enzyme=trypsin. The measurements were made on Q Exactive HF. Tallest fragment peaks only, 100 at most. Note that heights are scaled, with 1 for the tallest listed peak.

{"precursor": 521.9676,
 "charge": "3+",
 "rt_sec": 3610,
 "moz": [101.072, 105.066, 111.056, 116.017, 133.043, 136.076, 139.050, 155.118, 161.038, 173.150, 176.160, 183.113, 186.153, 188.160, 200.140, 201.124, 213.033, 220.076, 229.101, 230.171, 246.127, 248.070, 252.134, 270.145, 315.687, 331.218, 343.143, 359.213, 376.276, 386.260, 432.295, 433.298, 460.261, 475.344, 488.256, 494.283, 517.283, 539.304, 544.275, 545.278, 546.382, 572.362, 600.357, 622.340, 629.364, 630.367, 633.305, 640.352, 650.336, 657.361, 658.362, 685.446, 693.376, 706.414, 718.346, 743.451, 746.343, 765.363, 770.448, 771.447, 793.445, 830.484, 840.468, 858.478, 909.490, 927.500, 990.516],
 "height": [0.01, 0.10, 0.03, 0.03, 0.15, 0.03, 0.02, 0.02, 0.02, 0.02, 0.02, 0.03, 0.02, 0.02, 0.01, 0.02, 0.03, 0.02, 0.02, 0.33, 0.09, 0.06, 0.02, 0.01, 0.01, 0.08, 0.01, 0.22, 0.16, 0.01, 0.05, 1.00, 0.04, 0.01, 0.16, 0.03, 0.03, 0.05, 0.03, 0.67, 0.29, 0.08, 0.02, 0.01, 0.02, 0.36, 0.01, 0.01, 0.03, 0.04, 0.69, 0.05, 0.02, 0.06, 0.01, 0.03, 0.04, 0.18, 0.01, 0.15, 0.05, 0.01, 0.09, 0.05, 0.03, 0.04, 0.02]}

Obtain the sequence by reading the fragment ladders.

A precursor at m/z 521.9676 with charge 3+ means a neutral mass of 1562.881 Da.

The y-ion series, read from the C-terminus, with a start of 19.018 (water plus a proton):
y1 376.276: +357.258 = K(+229.16)
y2 433.298: +57.022 = G
y3 546.382: +113.084 = L/I
y4 706.414: +160.032 = C(+57.02)
y5 793.445: +87.031 = S
What remains between the final y ion and the whole peptide (MH+)? 770.44 = a gap that this step does not resolve

The b series goes from the N-terminus, and its starting value is a proton (1.007):
b1 359.213: +358.206 = E with the terminal +229.16
b2 488.256: +129.043 = E
b3 545.278: +57.022 = G
b4 658.362: +113.084 = L/I
b5 771.447: +113.085 = L/I
b6 858.478: +87.031 = S

The assignment is [+229.1629]-EEGILSC[+57.0215]IGK[+229.1629], and calculation gives its mass as 1562.874 Da. The mass differences alone cannot distinguish L from I.

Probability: 99%
Fragment assignments: 376.276 [y1], 433.298 [y2], 546.382 [y3], 706.414 [y4], 793.445 [y5], 359.213 [b1], 488.256 [b2], 545.278 [b3], 658.362 [b4], 771.447 [b5], 858.478 [b6], 640.352 [b4-H2O], 840.468 [b6-H2O], 331.218 [a1], 460.261 [a2], 517.283 [a3], 630.367 [a4], 743.451 [a5], 830.484 [a6], 183.113 [int. LS-H2O], 201.124 [int. LS], 220.076 [int. SC[+57.0215]-CO], 248.070 [int. SC[+57.0215]], 133.043 [imm(C(cam))], 230.171 [cleaved tag]